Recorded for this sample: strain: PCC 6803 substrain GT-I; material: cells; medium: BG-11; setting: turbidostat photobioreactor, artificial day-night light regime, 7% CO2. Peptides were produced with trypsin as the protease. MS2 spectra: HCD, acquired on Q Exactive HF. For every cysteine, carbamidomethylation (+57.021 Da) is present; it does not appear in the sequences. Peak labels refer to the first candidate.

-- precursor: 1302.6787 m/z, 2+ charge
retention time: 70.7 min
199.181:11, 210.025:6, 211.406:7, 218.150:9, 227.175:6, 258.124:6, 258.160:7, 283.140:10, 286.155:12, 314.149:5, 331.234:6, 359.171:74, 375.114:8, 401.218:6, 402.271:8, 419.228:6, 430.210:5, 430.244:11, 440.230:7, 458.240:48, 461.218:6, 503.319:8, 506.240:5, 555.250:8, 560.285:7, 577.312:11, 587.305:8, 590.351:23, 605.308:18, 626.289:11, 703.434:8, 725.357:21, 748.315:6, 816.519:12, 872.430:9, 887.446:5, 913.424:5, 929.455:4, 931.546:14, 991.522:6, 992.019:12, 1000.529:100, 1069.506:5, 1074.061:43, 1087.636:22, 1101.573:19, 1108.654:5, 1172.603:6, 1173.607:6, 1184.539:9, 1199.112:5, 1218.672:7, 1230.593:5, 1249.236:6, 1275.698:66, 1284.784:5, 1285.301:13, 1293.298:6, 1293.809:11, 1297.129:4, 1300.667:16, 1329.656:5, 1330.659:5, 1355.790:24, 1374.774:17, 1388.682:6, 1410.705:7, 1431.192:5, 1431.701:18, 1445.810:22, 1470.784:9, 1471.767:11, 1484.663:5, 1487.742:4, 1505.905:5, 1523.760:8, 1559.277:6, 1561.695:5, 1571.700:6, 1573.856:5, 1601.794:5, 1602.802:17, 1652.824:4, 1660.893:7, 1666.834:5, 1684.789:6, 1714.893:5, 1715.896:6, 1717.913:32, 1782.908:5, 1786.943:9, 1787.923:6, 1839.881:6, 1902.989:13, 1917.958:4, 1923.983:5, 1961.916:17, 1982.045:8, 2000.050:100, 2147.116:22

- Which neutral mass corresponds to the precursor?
  2603.343 Da [(m/z − 1.00728) × 2].

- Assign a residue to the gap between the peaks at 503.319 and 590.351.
  The spacing comes out at 87.032. That corresponds to serine (S), residue mass 87.032.

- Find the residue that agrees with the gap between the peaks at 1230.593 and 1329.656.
  The spacing comes out at 99.063. That corresponds to valine (V), residue mass 99.068.

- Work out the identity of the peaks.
  218.15  y2
258.12  internal AW
258.16  internal WV-CO
283.14  internal PGQ
286.16  internal WV
331.23  y3
359.17  b3
401.22  internal VFPG
402.27  y4
430.21  internal FPGQ
430.24  a4
440.23  b4-H2O
458.24  b4
503.32  y5
555.25  internal PGQGSQ
577.31  a5
590.35  y6
605.31  b5
703.43  y7
816.52  y8
887.45  b8
931.55  y9
991.52  y21-H2O(2+)
992.02  y21-NH3(2+)
1000.53  y21(2+)
1074.06  y22(2+)
1087.64  y11
1218.67  y12
1230.59  b12
1275.70  y13
1329.66  b13
1330.66  b13+i
1374.77  y14
1445.81  y15
1573.86  y16
1660.89  y17
1717.91  y18
1902.99  y20
1982.05  y21-H2O
2000.05  y21
2147.12  y22

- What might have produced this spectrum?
  1) TAWVFPGQGSQAVGMGVDLLSTAIAK | 99%
Looks chimeric with: LISDGDVSAAISCAFSGTNIHALMGIGAAPEGVISAAAMR (3+), giving b2 227.18, b10 929.46, y11 1101.57, y12 1172.60, y14 1300.67, y18 1714.89